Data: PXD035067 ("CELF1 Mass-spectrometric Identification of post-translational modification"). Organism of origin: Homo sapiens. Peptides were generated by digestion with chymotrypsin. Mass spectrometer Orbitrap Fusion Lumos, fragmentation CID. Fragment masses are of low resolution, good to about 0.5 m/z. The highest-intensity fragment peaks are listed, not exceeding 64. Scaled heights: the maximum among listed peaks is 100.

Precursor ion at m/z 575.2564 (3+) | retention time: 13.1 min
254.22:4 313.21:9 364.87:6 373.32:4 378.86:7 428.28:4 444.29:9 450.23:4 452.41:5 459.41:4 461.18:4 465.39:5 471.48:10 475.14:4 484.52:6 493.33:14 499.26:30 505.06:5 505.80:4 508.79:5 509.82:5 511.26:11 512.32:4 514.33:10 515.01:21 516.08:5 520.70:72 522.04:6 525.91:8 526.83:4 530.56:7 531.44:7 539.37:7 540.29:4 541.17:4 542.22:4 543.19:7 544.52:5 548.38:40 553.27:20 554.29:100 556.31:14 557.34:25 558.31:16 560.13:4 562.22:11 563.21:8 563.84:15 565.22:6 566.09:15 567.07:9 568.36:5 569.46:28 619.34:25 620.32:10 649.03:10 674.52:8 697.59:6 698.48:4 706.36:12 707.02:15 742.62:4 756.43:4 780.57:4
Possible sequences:
1. SRYPDHM[Oxidation]KQHDFF (prob. 99%)
PTMs: oxidation on M7
Elemental formula: C77H106N22O22S
Calculated monoisotopic mass: 1722.7573 Da
Matched intensity: 28%
Protein match: Green fluorescent protein (GFP, P42212)
Taxon: Aequorea victoria
Fragment assignments: 313.21 = y2 | 428.28 = y3 | 565.22 = y4 | 553.27 = y8^2 | 619.34 = b5 | 756.43 = b6 | 649.03 = b10^2 | 706.36 = b11^2 | 471.48 = b11^3 | 520.70 = b12^3 | 569.46 = precursor-H2O^3 | 620.32 = b5 M+1